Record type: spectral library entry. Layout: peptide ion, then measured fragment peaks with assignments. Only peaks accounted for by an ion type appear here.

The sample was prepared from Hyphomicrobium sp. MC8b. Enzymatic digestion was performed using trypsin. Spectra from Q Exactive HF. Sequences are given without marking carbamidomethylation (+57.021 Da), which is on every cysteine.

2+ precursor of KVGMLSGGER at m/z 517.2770
(72.0812; 5) [imm(V)]
(84.0813; 100) [imm(K-NH3)]
(86.0969; 13) [imm(L/I)]
(101.1076; 9) [a1]
(104.0531; 3) [imm(M)]
(112.0869; 13) [imm(R-NH3)]
(157.1083; 3) [y1-H2O]
(158.0927; 11) [y1-NH3]
(175.1187; 40) [y1]
(210.1597; 6) [b2-H2O]
(228.1710; 2) [b2]
(288.1361; 3) [int. VGM]
(418.2036; 2) [y4]
(488.2090; 2) [y5-NH3]
(505.2343; 12) [y5]
(508.2689; 3) [prec-H2O 2+]
(618.3214; 11) [y6]
(749.3618; 2) [y7]
(806.3816; 62) [y8]
(905.4534; 23) [y9]
Chance of being right: 99%

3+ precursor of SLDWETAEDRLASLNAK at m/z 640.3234
(147.1124; 11) [y1]
(159.0916; 18) [imm(W)]
(173.1284; 100) [a2]
(200.1395; 3) [y2-H2O]
(201.1240; 20) [b2]
(218.1505; 14) [y2]
(228.1351; 3) [int. LN]
(229.1181; 2) [int. LD]
(274.1181; 20) [int. DW-CO]
(302.1140; 11) [int. DW]
(315.1657; 8) [y3-NH3]
(316.1499; 7) [b3]
(332.1932; 7) [y3]
(644.8455; 6) [y12 2+]
(700.8583; 2) [y13-NH3 2+]
(709.3633; 6) [y13 2+]
(859.9225; 3) [y15 2+]
(872.5195; 3) [y8]
(1116.5857; 2) [y10]
(1187.6343; 3) [y11]
(1271.6433; 7) [y12-NH3]
(1288.6787; 8) [y12]
(1417.7084; 3) [y13]
Chance of being right: 99%

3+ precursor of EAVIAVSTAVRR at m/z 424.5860
(102.0553; 36) [a1]
(112.0872; 19) [imm(R-NH3)]
(158.0924; 7) [y1-NH3]
(173.0919; 46) [a2]
(175.1187; 90) [y1]
(183.0768; 24) [b2-H2O]
(201.0870; 32) [b2]
(270.1442; 18) [int. VST-H2O]
(288.1557; 6) [int. VST]
(301.6910; 11) [y5 2+]
(345.2055; 27) [y6 2+]
(394.7391; 35) [y7 2+]
(430.2574; 100) [y8 2+]
(484.3018; 13) [y4-NH3]
(486.8021; 43) [y9 2+]
(585.3474; 14) [y5-NH3]
(672.3793; 37) [y6-NH3]
(689.4006; 21) [y6]
(771.4449; 5) [y7-NH3]
(842.4826; 15) [y8-NH3]
Chance of being right: 99%